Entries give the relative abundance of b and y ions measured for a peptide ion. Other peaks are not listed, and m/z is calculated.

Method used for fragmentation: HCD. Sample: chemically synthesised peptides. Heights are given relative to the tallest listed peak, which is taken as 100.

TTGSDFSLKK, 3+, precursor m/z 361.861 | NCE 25
-----
{147.113, 19.0} y1
{194.650, 1.0} y3^2
{203.103, 28.0} b2
{238.166, 5.0} y4^2
{275.208, 18.0} y2
{311.700, 26.0} y5^2
{369.213, 14.0} y6^2
{388.292, 14.0} y3
{412.729, 36.0} y7^2
{441.240, 100.0} y8^2
{462.183, 4.0} b5
{475.324, 41.0} y4
{491.764, 41.0} y9^2
{622.392, 25.0} y5
{737.419, 23.0} y6
{824.451, 10.0} y7
{881.473, 7.0} y8
-----

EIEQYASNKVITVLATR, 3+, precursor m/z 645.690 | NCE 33
-----
{175.119, 9.0} y1
{243.134, 15.0} b2
{276.167, 6.0} y2
{347.204, 23.0} y3
{372.177, 3.0} b3
{460.288, 47.0} y4
{500.829, 4.0} y9^2
{557.851, 1.0} y10^2
{559.356, 33.0} y5
{601.367, 8.0} y11^2
{636.885, 18.0} y12^2
{660.404, 100.0} y6
{718.417, 32.0} y13^2
{734.336, 2.0} b6
{773.488, 88.0} y7
{782.446, 11.0} y14^2
{846.968, 34.0} y15^2
{872.556, 38.0} y8
{1000.651, 8.0} y9
{1063.505, 1.0} b9
{1114.694, 6.0} y10
{1162.574, 4.0} b10
{1201.726, 9.0} y11
{1272.763, 6.0} y12
{1435.827, 2.0} y13
-----

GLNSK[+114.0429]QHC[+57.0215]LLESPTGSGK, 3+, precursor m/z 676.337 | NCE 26
-----
{147.113, 7.0} y1
{171.113, 36.0} b2
{204.134, 8.0} y2
{273.648, 6.0} y6^2
{285.156, 15.0} b3
{291.166, 3.0} y3
{348.188, 10.0} y4
{372.188, 5.0} b4
{440.225, 4.0} b7^2
{449.235, 8.0} y5
{520.241, 9.0} b8^2
{546.288, 50.0} y6
{576.783, 19.0} b9^2
{633.320, 94.0} y7
{643.314, 17.0} y12^2
{697.846, 11.0} b11^2
{707.343, 17.0} y13^2
{741.362, 8.0} b12^2
{742.384, 9.0} b6
{762.363, 80.0} y8
{828.412, 33.0} y14^2
{871.928, 60.0} y15^2
{875.447, 52.0} y9
{879.443, 10.0} b7
{912.439, 10.0} b16^2
{928.950, 100.0} y16^2
{988.531, 21.0} y10
{1148.562, 15.0} y11
{1152.558, 5.0} b9
-----

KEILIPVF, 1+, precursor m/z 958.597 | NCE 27
-----
{258.145, 6.0} b2
{362.207, 9.0} y3
{371.229, 14.0} b3
{475.292, 4.0} y4
{484.313, 20.0} b4
{597.397, 100.0} b5
{694.450, 4.0} b6
{793.518, 3.0} b7
-----

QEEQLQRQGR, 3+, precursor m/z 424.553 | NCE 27
-----
{175.119, 4.0} y1
{232.140, 3.0} y2
{258.108, 6.0} b2
{258.654, 25.0} y4^2
{322.683, 48.0} y5^2
{360.199, 6.0} y3
{379.225, 83.0} y6^2
{387.151, 5.0} b3
{443.254, 59.0} y7^2
{507.776, 100.0} y8^2
{549.270, 2.0} b9^2
{572.297, 33.0} y9^2
-----

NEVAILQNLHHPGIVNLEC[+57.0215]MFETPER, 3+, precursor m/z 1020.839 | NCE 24
-----
{175.119, 12.3} y1
{244.093, 100.0} b2
{343.161, 93.8} b3
{401.214, 28.4} y3
{414.198, 98.8} b4
{502.262, 34.6} y4
{527.282, 44.4} b5
{535.226, 1.2} y8^2
{631.305, 12.3} y5
{635.339, 6.2} b11^2
{640.366, 17.3} b6
{712.376, 8.6} b13^2
{762.845, 1.2} y12^2
{768.425, 4.9} b7
{768.918, 39.5} b14^2
{778.373, 19.8} y6
{818.452, 42.0} b15^2
{875.473, 22.2} b16^2
{882.468, 3.7} b8
{896.424, 75.3} y15^2
{909.413, 11.1} y7
{932.015, 43.2} b17^2
{964.953, 27.1} y16^2
{995.552, 9.9} b9
{996.537, 32.1} b18^2
{1033.483, 30.9} y17^2
{1069.444, 27.1} y8
{1076.552, 8.6} b19^2
{1090.025, 14.8} y18^2
{1132.611, 11.1} b10
{1142.072, 11.1} b20^2
{1147.046, 32.1} y19^2
{1198.487, 24.7} y9
{1211.076, 40.7} y20^2
{1215.606, 4.9} b21^2
{1267.618, 86.4} y21^2
{1269.670, 32.1} b11
{1280.128, 16.1} b22^2
{1311.571, 8.6} y10
{1324.160, 44.4} y22^2
{1330.652, 6.2} b23^2
{1359.678, 79.0} y23^2
{1409.212, 24.7} y24^2
{1425.614, 21.0} y11
{1443.699, 2.5} b25^2
{1524.682, 11.1} y12
{1694.788, 1.2} y14
{1791.840, 13.6} y15
{1928.899, 2.5} y16
-----

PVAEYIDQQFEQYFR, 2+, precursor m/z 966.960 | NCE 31
-----
{175.119, 32.0} y1
{197.128, 61.0} b2
{268.166, 63.0} b3
{322.187, 28.0} y2
{397.208, 62.0} b4
{485.251, 34.0} y3
{560.271, 63.0} b5
{613.309, 34.0} y4
{673.356, 16.0} b6
{788.383, 11.0} b7
{889.420, 41.0} y6
{1017.479, 34.0} y7
{1145.537, 62.0} y8
{1260.564, 100.0} y9
{1373.648, 72.0} y10
{1536.712, 48.0} y11
{1736.792, 29.0} y13
-----

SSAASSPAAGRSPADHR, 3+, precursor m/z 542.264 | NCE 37
-----
{175.071, 12.0} b2
{175.119, 17.0} y1
{246.108, 12.0} b3
{312.178, 100.0} y2
{317.146, 3.0} b4
{483.747, 2.0} y9^2
{519.265, 2.0} y10^2
{567.792, 17.0} y11^2
{595.295, 2.0} y5
{611.308, 8.0} y12^2
{654.824, 26.0} y13^2
{682.327, 4.0} y6
{690.342, 19.0} y14^2
{725.861, 14.0} y15^2
{769.377, 1.0} y16^2
-----

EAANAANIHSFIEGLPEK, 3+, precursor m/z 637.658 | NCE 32
-----
{147.113, 15.0} y1
{187.108, 3.0} y3^2
{201.087, 25.0} b2
{272.124, 5.0} b3
{276.155, 5.0} y2
{373.208, 100.0} y3
{486.292, 6.0} y4
{543.314, 18.0} y5
{578.803, 14.0} y10^2
{635.346, 6.0} y11^2
{672.356, 19.0} y6
{692.367, 16.0} y12^2
{727.886, 31.0} y13^2
{755.368, 4.0} b8
{763.404, 24.0} y14^2
{785.440, 19.0} y7
{820.426, 12.0} y15^2
{855.944, 14.0} y16^2
{891.463, 3.0} y17^2
{932.509, 13.0} y8
{1019.541, 30.0} y9
{1156.600, 25.0} y10
{1269.684, 4.0} y11
{1383.727, 3.0} y12
-----

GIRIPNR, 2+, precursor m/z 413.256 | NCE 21
-----
{171.113, 23.0} b2
{175.119, 97.0} y1
{326.200, 5.0} b6^2
{327.214, 43.0} b3
{386.215, 78.0} y3
{440.298, 45.0} b4
{499.299, 73.0} y4
{651.394, 100.0} b6
-----

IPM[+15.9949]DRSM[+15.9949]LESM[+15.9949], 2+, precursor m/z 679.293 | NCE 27
-----
{166.053, 20.0} y1
{211.144, 3.0} b2
{253.085, 39.0} y2
{382.128, 4.0} y3
{432.191, 3.0} b7^2
{473.206, 1.0} b4
{488.733, 2.0} b8^2
{495.212, 3.0} y4
{553.254, 11.0} b9^2
{596.770, 7.0} b10^2
{622.751, 100.0} y10^2
{629.308, 2.0} b5
{716.340, 1.0} b6
{863.375, 6.0} b7
{885.380, 2.0} y7
{976.459, 7.0} b8
{1000.407, 3.0} y8
{1105.502, 19.0} b9
{1147.443, 7.0} y9
{1192.534, 6.0} b10
{1244.496, 5.0} y10
-----